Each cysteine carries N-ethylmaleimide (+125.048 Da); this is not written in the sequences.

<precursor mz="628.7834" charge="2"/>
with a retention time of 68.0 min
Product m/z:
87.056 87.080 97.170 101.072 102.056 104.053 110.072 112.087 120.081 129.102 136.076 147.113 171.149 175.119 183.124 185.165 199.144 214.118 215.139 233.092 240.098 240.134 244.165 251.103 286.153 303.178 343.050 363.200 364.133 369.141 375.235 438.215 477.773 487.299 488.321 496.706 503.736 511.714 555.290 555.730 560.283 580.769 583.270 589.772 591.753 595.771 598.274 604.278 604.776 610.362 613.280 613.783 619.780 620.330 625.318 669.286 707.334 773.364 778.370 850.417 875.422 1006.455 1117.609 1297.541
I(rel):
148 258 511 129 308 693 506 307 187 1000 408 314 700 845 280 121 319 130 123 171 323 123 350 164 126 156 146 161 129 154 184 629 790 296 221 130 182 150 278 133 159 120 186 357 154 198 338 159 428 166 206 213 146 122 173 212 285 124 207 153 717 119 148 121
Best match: YSMPAASADSTR
Certainty: 99%
Other candidates: nothing close
Elemental formula: C51H81N15O20S; Theoretical neutral mass: 1255.5503 Da; Precursor error: +1.5 ppm; Intensity explained: 30%; Protein: Nuclear pore complex protein Nup133 (Nup133, Q9VCW3); Neutral mass: 1255.552 Da; Residues the ladder does not order: Y1-S2, A6-D9, S10-T11
Identified fragments: 104.05 (Imm-M), 112.09 (Imm-R-NH3), 136.08 (Imm-Y), 175.12 (y1), 233.09 (b2-H2O), 240.13 (internal PAA), 251.10 (b2), 363.20 (y3), 364.13 (b3-H2O), 438.22 (y9^2), 503.74 (y10^2), 619.78 (parent-H2O^2), 707.33 (y7), 778.37 (y8), 875.42 (y9), 1006.46 (y10)

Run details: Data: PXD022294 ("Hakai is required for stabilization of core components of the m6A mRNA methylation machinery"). Sampled organism(s): Drosophila melanogaster. Experimental condition: strain: S2R+; material: cells; genotype: control knockdown (lacZ dsRNA). The digesting enzyme was trypsin. For these measurements the instrument was Q Exactive Plus and fragmentation was done by HCD.